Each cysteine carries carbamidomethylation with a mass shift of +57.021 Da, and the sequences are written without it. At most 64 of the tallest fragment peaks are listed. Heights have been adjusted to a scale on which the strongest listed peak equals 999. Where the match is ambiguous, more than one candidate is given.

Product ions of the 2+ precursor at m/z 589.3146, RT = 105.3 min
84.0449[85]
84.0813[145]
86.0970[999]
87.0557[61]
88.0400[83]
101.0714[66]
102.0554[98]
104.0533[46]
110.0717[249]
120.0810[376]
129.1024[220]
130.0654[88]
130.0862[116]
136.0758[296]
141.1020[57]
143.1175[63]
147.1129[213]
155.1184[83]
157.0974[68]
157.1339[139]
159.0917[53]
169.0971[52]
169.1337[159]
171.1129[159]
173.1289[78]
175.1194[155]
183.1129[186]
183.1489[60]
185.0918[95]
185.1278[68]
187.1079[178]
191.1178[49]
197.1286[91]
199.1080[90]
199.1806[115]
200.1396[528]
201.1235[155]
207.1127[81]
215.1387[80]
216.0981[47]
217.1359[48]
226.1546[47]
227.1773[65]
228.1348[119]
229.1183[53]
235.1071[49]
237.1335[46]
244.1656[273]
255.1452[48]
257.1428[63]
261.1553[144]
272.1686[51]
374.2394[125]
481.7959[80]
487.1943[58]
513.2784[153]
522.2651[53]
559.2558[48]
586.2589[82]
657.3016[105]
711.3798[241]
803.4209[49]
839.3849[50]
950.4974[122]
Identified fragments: 147.11 y1 +K | 261.16 y3 +GG | 374.24 y4 +I | 803.42 y8 | 950.50 y9 +F | 228.13 b2 +NL | 129.10 y1-H2O | 130.09 y1-NH3 | 187.11 y2-NH3 | 586.26 b5-H2O | 87.06 a1 | 200.14 a2 | 84.08 imm. K-NH3 | 86.10 imm. L/I | 88.04 imm. D | 120.08 imm. F
Peptide call: NLFDNTVIGGK [99%]
Mods: none | Chemical formula: C52H84N14O17 | Mass error: +0.6 ppm | Explained intensity: 43% | Backbone bonds with an ion: 5 of 10 | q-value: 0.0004 | Order not shown by the fragments: N1-L2, D4-V7

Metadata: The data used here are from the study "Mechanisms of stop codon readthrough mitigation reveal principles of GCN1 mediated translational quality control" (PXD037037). The study covers Caenorhabditis elegans and Homo sapiens. Digested with trypsin. Spectra were recorded on Q Exactive HF using HCD fragmentation.